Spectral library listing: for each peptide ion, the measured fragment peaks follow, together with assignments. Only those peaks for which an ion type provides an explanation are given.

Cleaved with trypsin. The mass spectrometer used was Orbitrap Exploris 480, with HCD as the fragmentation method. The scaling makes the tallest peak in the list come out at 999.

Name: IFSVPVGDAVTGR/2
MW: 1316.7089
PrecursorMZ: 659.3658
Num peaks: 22
120.081 54 immonium F
169.134 23 internal VP-CO
175.120 13 y1
197.130 21 internal VP
233.166 138 a2
235.109 10 internal FS
261.161 151 b2
316.166 19 y3-NH3
330.183 291 b3-H2O
348.193 153 b3
429.252 54 b4-H2O
436.237 170 y9^2
485.771 19 y10^2
503.295 64 y5
618.324 12 y6
675.343 91 y7
774.412 47 y8
853.451 22 y9-H2O
871.467 999 y9
970.531 30 y10
1057.569 198 y11
1204.637 13 y12
Estimated confidence: 0.99

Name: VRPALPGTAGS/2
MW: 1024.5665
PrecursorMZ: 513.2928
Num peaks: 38
106.050 178 y1
129.067 66 internal AG
145.062 228 y2-H2O
145.098 26 internal TA-CO
155.082 59 internal PG
163.072 209 y2
173.094 44 internal TA
212.105 25 internal GTA-H2O
216.099 159 y3-H2O
230.114 20 internal GTA
234.111 51 y3
238.120 157 internal PGT-H2O
239.152 123 b2-NH3
256.131 62 internal PGT
256.177 99 b2
317.708 30 b6^2
327.169 55 internal PGTA
335.156 23 y4
346.219 21 b7^2
384.191 28 internal PGTAG
387.737 112 b8-H2O^2
396.742 118 b8^2
423.254 82 b9-H2O^2
424.270 55 b4
451.766 22 b10-H2O^2
471.223 112 y6-H2O
489.233 309 y6
504.289 30 p-H2O^2
509.359 260 a5
537.354 999 b5
691.427 200 b7
764.486 103 a8
770.410 24 y9
774.469 277 b8-H2O
792.477 313 b8
835.521 155 a9
863.518 252 b9
920.537 54 b10
Estimated confidence: 0.99